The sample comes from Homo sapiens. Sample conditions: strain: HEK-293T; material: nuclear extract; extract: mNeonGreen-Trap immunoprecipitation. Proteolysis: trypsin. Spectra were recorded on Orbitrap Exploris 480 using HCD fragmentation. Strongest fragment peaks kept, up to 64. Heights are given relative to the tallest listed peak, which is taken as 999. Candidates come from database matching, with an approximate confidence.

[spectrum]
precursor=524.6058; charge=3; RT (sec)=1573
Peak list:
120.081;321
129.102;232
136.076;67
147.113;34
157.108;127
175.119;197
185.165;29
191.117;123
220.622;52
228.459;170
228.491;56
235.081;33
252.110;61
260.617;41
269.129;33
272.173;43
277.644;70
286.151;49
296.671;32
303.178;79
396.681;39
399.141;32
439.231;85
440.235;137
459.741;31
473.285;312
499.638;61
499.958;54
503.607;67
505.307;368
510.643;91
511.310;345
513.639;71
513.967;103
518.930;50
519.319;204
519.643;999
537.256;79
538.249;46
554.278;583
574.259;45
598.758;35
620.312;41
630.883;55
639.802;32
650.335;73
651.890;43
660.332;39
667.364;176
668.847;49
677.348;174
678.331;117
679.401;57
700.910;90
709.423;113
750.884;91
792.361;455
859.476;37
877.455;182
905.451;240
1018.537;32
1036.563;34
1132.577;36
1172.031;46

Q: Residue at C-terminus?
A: Arginine, written R.

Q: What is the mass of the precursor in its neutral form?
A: Neutral mass: 1570.796 Da; formula: (m/z − 1.00728) × 3.

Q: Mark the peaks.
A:
  175.119 y1
  303.178 y2
  440.235 y3
  220.622 y3++
  554.278 y4
  277.644 y4++
  667.364 y5
  677.348 y11++
  750.884 y12++
  678.331 b6
  792.361 b7
  396.681 b7++
  905.451 b8
  1018.537 b9
  1132.577 b10
  157.108 y1-H2O
  286.151 y2-NH3
  537.256 y4-NH3
  269.129 y4-NH3++
  650.335 y5-NH3
  877.455 y7-NH3
  439.231 y7-NH3++
  668.847 y11-NH3++
  191.117 a2
  518.930 parent-NH3+++
  252.110 internal NH
  120.081 F immonium

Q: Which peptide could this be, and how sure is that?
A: AFSRSENLINHQR, almost certain